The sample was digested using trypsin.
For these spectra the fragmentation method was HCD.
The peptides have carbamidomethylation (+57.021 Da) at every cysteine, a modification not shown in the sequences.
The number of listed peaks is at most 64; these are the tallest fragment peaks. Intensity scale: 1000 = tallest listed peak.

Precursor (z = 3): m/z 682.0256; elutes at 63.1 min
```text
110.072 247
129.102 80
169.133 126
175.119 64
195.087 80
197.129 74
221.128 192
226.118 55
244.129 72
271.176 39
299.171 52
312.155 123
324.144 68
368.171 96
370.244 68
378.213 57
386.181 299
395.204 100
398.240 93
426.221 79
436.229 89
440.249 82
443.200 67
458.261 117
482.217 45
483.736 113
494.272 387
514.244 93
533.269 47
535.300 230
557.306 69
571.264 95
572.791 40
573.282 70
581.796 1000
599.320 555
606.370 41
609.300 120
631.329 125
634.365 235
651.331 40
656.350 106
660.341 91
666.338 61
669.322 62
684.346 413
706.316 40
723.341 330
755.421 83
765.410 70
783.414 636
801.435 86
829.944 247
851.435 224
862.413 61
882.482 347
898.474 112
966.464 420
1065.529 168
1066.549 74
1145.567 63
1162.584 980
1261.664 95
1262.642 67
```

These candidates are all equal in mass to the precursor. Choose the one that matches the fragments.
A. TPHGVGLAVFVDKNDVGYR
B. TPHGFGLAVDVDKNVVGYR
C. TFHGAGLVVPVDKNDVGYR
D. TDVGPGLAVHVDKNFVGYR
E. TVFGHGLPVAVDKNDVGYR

Candidate C.

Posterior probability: 99%
Peak identities: y10(2+) = 581.80, y10 = 1162.58, b8 = 783.41, y17(3+) = 599.32, y8 = 966.46, b7 = 684.35, y4 = 494.27, b9 = 882.48, y6 = 723.34, b3 = 386.18, y16(2+) = 829.94, immonium H = 110.07, y7 = 851.44, a2 = 221.13, y9 = 1065.53, int(VP-28) = 169.13, y11(2+) = 631.33, int(PVD) = 312.16, y5 = 609.30, y8(2+) = 483.74, y17(2+) = 898.47, a7 = 656.35, y3 = 395.20, b3-18 = 368.17, b6 = 571.26, y11 = 1261.66, b5 = 514.24, y15(2+) = 801.44, a8 = 755.42, int(PVDK) = 440.25, int(HG) = 195.09, y7(2+) = 426.22, int(VP) = 197.13, int(DK) = 244.13, b8-18 = 765.41, y10-17(2+) = 573.28, b4 = 443.20, y1 = 175.12, y10-17 = 1145.57, int(PVDKND) = 669.32, b7-18 = 666.34, int(GAGL) = 299.17, y9(2+) = 533.27, y6-17 = 706.32, y10-18(2+) = 572.79